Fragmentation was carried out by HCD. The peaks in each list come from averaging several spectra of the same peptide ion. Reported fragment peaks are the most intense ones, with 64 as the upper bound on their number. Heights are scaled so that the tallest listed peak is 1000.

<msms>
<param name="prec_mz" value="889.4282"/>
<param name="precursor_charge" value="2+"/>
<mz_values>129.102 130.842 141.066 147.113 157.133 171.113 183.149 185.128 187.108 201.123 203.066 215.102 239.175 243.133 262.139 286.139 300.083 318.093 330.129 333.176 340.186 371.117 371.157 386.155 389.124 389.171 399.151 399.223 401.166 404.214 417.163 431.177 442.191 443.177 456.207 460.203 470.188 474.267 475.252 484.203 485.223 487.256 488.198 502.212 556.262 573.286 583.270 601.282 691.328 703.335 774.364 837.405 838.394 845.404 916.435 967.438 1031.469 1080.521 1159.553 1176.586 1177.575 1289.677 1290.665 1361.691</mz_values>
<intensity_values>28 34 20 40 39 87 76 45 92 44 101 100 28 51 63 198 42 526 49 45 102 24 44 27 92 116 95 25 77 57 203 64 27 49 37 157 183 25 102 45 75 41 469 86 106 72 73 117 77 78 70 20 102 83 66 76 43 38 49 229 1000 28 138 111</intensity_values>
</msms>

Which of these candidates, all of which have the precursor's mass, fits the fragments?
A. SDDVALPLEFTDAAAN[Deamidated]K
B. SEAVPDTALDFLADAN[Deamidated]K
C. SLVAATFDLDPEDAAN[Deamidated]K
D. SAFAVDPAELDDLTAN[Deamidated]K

A, sequence SDDVALPLEFTDAAAN[Deamidated]K.

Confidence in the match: 99%
Peak identities:
y1 +K 147.113
y2 +N[Deamidated] 262.139
y3 +A 333.176
y4 +A 404.214
y5 +A 475.252
y7 +TD 691.328
y8 +F 838.394
y9 +E 967.438
y10 +L 1080.521
y11 +P 1177.575
y12 +L 1290.665
y13 +A 1361.691
b2 +SD 203.066
b3 +D 318.093
b4 +V 417.163
b5 +A 488.198
b6 +L 601.282
y1-H2O 129.102
y11-H2O 1159.553
y16-NH3++ 837.405
b3-H2O 300.083
b4-H2O 399.151
b5-H2O 470.188
b6-H2O 583.270
a4 389.171
a5 460.203
a6 573.286
internal AL-CO 157.133
internal VA 171.113
internal AL 185.128
internal DV-CO 187.108
internal DV 215.102
internal LE 243.133
internal DVA 286.139
internal DDV 330.129
internal PLE 340.186
internal DVAL 399.223
internal DDVA 401.166
internal PLEF 487.256
internal PLEFTD 703.335